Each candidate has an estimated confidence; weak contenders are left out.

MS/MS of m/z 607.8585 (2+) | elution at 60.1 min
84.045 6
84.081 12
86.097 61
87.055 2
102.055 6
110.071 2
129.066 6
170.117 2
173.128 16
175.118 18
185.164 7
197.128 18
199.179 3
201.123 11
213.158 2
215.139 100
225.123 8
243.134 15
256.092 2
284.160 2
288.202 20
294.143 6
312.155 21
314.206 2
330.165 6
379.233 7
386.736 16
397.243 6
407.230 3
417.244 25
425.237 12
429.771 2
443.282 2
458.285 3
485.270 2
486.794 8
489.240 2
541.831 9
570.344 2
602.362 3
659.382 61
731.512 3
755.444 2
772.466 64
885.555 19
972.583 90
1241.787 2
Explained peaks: 84.045 is imm(E-H2O); 86.097 is imm(L/I); 102.055 is a1; 173.128 is int IS-CO; 175.118 is y1; 201.123 is int IS; 215.139 is a2; 225.123 is b2-H2O; 243.134 is b2; 288.202 is y2; 312.155 is b3-H2O; 314.206 is int ISL; 330.165 is b3; 386.736 is y5 2+; 417.244 is y3; 425.237 is b4-H2O; 443.282 is y6 2+; 485.270 is int LK[+114.0429]E; 486.794 is y7 2+; 659.382 is y4; 755.444 is y5-NH3; 772.466 is y5; 885.555 is y6; 972.583 is y7
Assignment: EISLLK[+114.0429]ELR, very high
Theoretical neutral mass: 1213.7030 Da
Error: -0.5 ppm
Bonds covered: 7 of 8
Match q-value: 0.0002
Species: Mus musculus
Stretches of unproven order: E1-I2

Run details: Taxon: Mus musculus. Conditions of this sample: material: macrophages; treatment: interleukin-4; extract: K-ε-GG ubiquitin remnant peptide enrichment. The protease used was trypsin. Instrument and fragmentation method: Q Exactive, HCD.